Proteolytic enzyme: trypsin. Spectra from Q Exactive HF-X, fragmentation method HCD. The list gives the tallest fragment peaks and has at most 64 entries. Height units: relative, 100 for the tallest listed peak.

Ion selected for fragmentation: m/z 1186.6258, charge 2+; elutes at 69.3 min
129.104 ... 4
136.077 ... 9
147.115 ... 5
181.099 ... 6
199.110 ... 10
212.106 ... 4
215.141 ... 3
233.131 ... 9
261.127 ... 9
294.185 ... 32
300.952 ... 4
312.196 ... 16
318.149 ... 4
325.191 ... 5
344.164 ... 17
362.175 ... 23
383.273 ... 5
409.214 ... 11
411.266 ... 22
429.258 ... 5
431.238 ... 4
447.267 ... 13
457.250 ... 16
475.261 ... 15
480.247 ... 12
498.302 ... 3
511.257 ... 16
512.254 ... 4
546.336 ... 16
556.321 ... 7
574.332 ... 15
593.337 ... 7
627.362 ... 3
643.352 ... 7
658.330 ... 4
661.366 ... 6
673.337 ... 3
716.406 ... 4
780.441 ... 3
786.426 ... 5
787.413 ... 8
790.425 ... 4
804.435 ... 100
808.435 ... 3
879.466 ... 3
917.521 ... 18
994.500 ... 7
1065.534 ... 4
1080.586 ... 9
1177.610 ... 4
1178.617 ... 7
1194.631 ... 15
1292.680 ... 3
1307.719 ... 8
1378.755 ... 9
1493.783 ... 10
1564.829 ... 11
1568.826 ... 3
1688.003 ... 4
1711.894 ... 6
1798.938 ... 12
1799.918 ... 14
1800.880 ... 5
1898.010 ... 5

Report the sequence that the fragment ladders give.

A neutral mass of 2371.237 Da follows from the precursor at m/z 1186.6258 with charge 2+.

Here is the y series, read from the C-terminus and starting from water plus a proton (19.018):
y1 147.115: +128.097 = K
y2 294.185: +147.070 = F
y3 409.214: +115.029 = D
y4 480.247: +71.033 = A
y5 593.337: +113.090 = L/I
y7 804.435: +211.098 = a gap consistent with N + P
y8 917.521: +113.086 = L/I
y9 1080.586: +163.065 = Y
y10 1194.631: +114.045 = N
y11 1307.719: +113.088 = L/I
y12 1378.755: +71.036 = A
y13 1493.783: +115.028 = D
y14 1564.829: +71.046 = A
y15 1711.894: +147.065 = F
y16 1798.938: +87.044 = S
y17 1898.010: +99.072 = V
From the last y ion to the whole peptide (MH+): 474.23 = an unread stretch

b ions: N-terminus first, starting mass one proton (1.007):
b2 261.127: +260.120 = a gap consistent with L/I + M(+15.99), or P + Y
b3 362.175: +101.048 = T
b4 475.261: +113.086 = L/I
b5 574.332: +99.071 = V
b6 661.366: +87.034 = S
b7 808.435: +147.069 = F
b8 879.466: +71.031 = A
b9 994.500: +115.034 = D
b10 1065.534: +71.034 = A
b11 1178.617: +113.083 = L/I
b12 1292.680: +114.063 = N
b14 1568.826: +276.146 = a gap consistent with L/I + Y

Result: [gap 260.120]TLVSFADALNYL[gap 211.098]LADFK, incomplete where a mass is shown. Read L as L or I.

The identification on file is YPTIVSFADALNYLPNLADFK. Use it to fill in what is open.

260.120 Da is YP, whose residues add up to 260.116.
211.098 Da is PN, whose residues add up to 211.096.
Its calculated mass is 2371.210 Da, and the precursor gives 2371.237.

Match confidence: confident, 99%
Marked peaks: 147.115 (y(1)) | 294.185 (y(2)) | 409.214 (y(3)) | 480.247 (y(4)) | 593.337 (y(5)) | 804.435 (y(7)) | 917.521 (y(8)) | 1080.586 (y(9)) | 1194.631 (y(10)) | 1307.719 (y(11)) | 1378.755 (y(12)) | 1493.783 (y(13)) | 1564.829 (y(14)) | 1711.894 (y(15)) | 1798.938 (y(16)) | 1898.010 (y(17)) | 261.127 (b(2)) | 362.175 (b(3)) | 475.261 (b(4)) | 574.332 (b(5)) | 661.366 (b(6)) | 808.435 (b(7)) | 879.466 (b(8)) | 994.500 (b(9)) | 1065.534 (b(10)) | 1178.617 (b(11)) | 1292.680 (b(12)) | 1568.826 (b(14)) | 129.104 (y(1)-H2O) | 786.426 (y(7)-H2O) | 787.413 (y(7)-NH3) | 344.164 (b(3)-H2O) | 457.250 (b(4)-H2O) | 556.321 (b(5)-H2O) | 643.352 (b(6)-H2O) | 790.425 (b(7)-H2O) | 233.131 (a(2)) | 447.267 (a(4)) | 546.336 (a(5)) | 780.441 (a(7)) | 181.099 (int. PT-H2O) | 199.110 (int. PT) | 212.106 (int. PN) | 215.141 (int. TI) | 312.196 (int. PTI) | 325.191 (int. LPN) | 411.266 (int. PTIV) | 498.302 (int. PTIVS) | 511.257 (int. PNLAD) | 658.330 (int. PNLADF) | 136.077 (Imm-Y)